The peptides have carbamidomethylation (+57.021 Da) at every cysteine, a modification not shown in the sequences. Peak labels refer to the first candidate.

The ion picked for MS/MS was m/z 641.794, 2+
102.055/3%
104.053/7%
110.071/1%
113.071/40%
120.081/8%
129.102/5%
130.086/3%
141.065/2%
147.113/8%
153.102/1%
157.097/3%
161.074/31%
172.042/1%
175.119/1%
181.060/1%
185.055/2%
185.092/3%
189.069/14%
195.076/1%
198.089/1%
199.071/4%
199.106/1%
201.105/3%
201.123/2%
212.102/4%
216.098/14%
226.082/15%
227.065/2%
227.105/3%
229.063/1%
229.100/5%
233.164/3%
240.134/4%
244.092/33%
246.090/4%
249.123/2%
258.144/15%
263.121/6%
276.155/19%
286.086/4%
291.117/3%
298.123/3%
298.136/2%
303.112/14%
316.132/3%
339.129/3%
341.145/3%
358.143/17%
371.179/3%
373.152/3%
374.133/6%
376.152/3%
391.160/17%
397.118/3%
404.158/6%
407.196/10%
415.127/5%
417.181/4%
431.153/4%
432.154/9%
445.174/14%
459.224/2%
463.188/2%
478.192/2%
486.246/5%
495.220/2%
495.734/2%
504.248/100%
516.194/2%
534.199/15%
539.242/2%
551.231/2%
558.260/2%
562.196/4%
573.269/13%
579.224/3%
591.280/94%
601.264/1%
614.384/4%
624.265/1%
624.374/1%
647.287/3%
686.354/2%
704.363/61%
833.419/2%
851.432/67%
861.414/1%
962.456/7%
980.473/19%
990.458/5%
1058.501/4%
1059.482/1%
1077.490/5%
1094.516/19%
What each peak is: 102.055 [imm. E], 104.053 [imm. M], 120.081 [imm. F], 129.102 [y1-18], 130.086 [y1-17], 147.113 [y1], 157.097 [internal-SP-28], 161.074 [a2], 185.092 [internal-SP], 189.069 [b2], 201.105 [internal-PM-28], 201.123 [internal-IS], 216.098 [internal-NE-28], 226.082 [internal-NE-18], 229.100 [internal-PM], 244.092 [internal-NE], 246.090 [internal-MN], 258.144 [y2-18], 276.155 [y2], 286.086 [b3-17], 298.123 [internal-SPM-18], 303.112 [b3], 316.132 [internal-SPM], 358.143 [internal-PME], 373.152 [internal-NEF-18], 391.160 [internal-NEF], 404.158 [a4], 407.196 [y3], 415.127 [b4-17], 432.154 [b4], 445.174 [internal-SPME], 504.248 [y4], 562.196 [b5-17], 573.269 [y5-18], 579.224 [b5], 591.280 [y5], 686.354 [y6-18], 704.363 [y6], 833.419 [y7-18], 851.432 [y7], 962.456 [y8-18], 980.473 [y8], 1077.490 [y9-17], 1094.516 [y9]
Interpretation: GMNEFISPMEK
How sure: confident, 99%
Molecular formula: C55H87N13O18S2
Explained intensity: 80%
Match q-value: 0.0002
Observed mass: 1281.573 Da
Order not fixed by the main ion series: G1-M2

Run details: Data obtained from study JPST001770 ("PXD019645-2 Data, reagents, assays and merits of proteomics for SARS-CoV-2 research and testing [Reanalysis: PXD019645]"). The protein sample was treated with trypsin for digestion. Recorded on Orbitrap Fusion Lumos.